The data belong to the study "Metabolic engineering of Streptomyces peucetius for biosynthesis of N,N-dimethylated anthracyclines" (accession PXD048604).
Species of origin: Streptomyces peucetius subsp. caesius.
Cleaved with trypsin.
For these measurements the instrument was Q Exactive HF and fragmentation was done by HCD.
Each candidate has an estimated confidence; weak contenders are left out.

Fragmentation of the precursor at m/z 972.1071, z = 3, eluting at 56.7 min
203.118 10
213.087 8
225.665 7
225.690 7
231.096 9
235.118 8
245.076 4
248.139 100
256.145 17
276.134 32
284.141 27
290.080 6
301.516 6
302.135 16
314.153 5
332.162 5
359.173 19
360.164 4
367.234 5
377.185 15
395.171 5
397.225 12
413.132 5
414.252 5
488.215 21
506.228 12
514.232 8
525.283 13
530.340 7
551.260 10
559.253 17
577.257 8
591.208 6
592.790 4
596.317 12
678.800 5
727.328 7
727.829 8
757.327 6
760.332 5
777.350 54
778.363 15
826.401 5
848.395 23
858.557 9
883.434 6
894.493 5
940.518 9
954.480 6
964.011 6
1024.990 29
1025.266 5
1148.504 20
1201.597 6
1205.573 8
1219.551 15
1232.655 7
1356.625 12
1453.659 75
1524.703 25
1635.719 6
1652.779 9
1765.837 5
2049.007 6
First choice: [Carbamidomethyl]-AFTEAC[Carbamidomethyl]EPWLQAPHANWAPENFDR [moderate, 70%]; else anything else [very low, 30%]
Neutral mass: 2913.299 Da
Identified fragments:
248.139  a2
1453.659  y12
777.350  y6
276.134  b2
1024.990  y17++
284.141  PW internal
1524.703  y13
848.395  y7
488.215  b4-H2O
1148.504  y9
359.173  b3-H2O
256.145  PW-CO internal
559.253  b5-H2O
302.135  TEA internal
1219.551  y10
377.185  b3
525.283  PWLQ internal
397.225  PWL internal
1356.625  y11
596.317  PWLQA internal
506.228  b4
551.260  y4
231.096  TE internal
1652.779  y14
213.087  TE-H2O internal
577.257  b5
727.829  y12++ M+1
235.118  PH internal
727.328  y12++
883.434  y15++
1635.719  y14-NH3
290.080  C[Carbamidomethyl]E internal
2049.007  y17
678.800  y11++
1765.837  y15
760.332  y6-NH3